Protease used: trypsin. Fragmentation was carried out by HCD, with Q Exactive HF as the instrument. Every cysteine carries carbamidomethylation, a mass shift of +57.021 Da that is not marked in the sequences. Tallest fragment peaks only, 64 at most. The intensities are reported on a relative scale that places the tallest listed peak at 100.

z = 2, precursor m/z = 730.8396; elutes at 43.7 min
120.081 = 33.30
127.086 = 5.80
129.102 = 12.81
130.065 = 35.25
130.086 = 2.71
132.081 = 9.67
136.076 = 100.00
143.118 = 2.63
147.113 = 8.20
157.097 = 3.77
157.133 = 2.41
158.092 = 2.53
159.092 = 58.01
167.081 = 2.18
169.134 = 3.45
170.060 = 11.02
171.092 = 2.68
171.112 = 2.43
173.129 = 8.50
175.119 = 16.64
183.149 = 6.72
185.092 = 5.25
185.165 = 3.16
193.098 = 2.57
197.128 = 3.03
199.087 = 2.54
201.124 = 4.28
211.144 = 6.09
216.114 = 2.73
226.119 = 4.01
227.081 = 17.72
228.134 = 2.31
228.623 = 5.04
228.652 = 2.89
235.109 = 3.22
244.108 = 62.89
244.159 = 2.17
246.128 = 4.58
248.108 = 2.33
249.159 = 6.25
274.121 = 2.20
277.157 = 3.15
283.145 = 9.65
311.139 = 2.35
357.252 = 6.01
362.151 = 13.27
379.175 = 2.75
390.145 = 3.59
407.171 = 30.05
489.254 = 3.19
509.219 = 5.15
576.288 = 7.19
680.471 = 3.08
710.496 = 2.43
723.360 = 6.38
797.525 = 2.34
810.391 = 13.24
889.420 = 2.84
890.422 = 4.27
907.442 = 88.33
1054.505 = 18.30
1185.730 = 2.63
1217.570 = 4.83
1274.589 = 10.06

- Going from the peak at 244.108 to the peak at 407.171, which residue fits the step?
  Measured gap 163.063 versus residue mass 163.063: a match to tyrosine (Y).

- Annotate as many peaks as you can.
  - 120.081: imm(F)
- 136.076: imm(Y)
- 157.097: internal PS-CO
- 158.092: y1-NH3
- 159.092: imm(W)
- 167.081: internal PS-H2O
- 175.119: y1
- 185.092: internal PS
- 216.114: a2
- 235.109: internal SF
- 244.108: b2
- 283.145: internal YF-CO
- 311.139: internal YF
- 379.175: a3
- 407.171: b3
- 489.254: y4
- 576.288: y5
- 723.360: y6
- 810.391: y7
- 889.420: y8-H2O
- 890.422: y8-NH3
- 907.442: y8
- 1054.505: y9
- 1217.570: y10
- 1274.589: y11

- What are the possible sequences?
  WGYFPSFSGAWR (prob. 99%)

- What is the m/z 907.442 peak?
  The ion y8 accounts for m/z 907.442: the last 8 residues (PSFSGAWR), charge 1+.

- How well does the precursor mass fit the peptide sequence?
  The calculated m/z equals 730.8409; accordingly, the error equals -1.8 ppm.

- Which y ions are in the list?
  y1, y4, y5, y6, y7, y8, y9, y10 and y11.

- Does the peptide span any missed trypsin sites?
  No missed cleavages.